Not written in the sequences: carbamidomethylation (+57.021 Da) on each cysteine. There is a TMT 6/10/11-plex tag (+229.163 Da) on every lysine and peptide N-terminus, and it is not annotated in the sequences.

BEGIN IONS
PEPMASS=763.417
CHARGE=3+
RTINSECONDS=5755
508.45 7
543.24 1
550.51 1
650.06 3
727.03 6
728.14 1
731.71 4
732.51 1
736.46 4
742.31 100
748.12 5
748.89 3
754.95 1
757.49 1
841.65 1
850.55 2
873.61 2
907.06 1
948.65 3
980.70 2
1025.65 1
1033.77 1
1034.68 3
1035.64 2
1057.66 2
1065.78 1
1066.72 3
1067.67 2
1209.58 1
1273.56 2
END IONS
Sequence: VM(+15.99)LGETNPADS(+27.99)KPGTIR
Probability correct: 40%
Not ruled out: other - 60%
Precursor neutral mass: 2287.229 Da
Peak labels: y7^2 at 508.45, y10^2 at 650.06

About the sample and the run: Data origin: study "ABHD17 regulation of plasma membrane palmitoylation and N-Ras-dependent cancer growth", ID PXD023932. Species of origin: Homo sapiens. Sample conditions: strain: OCI-AML3; material: cells. The digest was prepared with trypsin. Fragmented by CID. The fragment scans are low resolution (about ±0.5 m/z).